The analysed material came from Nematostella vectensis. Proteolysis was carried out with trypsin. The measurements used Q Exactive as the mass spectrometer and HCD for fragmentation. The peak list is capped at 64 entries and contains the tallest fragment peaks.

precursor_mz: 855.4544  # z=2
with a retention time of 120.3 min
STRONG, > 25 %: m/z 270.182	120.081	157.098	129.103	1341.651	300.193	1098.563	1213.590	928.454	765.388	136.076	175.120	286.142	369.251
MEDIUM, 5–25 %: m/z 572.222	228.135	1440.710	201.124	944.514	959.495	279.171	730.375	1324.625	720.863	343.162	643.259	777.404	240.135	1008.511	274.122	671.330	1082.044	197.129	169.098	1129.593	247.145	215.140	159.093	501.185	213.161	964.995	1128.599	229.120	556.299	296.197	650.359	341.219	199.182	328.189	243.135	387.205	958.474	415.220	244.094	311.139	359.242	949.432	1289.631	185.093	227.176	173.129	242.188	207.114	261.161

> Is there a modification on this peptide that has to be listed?
Yes, this peptide carries carbamylation on the N-terminus.

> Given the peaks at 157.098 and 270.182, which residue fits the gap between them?
The match is leucine or isoleucine (L/I): gap 113.084, residue mass 113.084.

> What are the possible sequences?
(carb)-IIVQDGIYDEFAKR
ID confidence: fairly high, 85%
Competing matches: anything else - very low, 15%

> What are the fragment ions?
mz,ion
120.081,F immonium
129.103,a1
136.076,Y immonium
157.098,b1
175.120,y1
213.161,int(IV)
228.135,int(VQ)
242.188,a2
244.094,int(QD)
270.182,b2
286.142,int(DGI)
341.219,int(IVQ)
343.162,int(VQD)
369.251,b3
650.359,y5
671.330,y11^2
720.863,y12^2
765.388,y6
777.404,y13^2
928.454,y7
1098.563,y9
1213.590,y10
1324.625,y11-17
1341.651,y11
1440.710,y12

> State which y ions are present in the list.
y1, y5, y6, y7, y9, y10, y11, y12 and y13.

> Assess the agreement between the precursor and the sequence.
The error is +9.2 ppm relative to the theoretical m/z of 855.4465.

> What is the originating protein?
Succinate-semialdehyde dehydrogenase (NEMVEDRAFT_v1g162370, A7RT61), residues 298 to 311.

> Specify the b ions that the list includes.
b1, b2 and b3.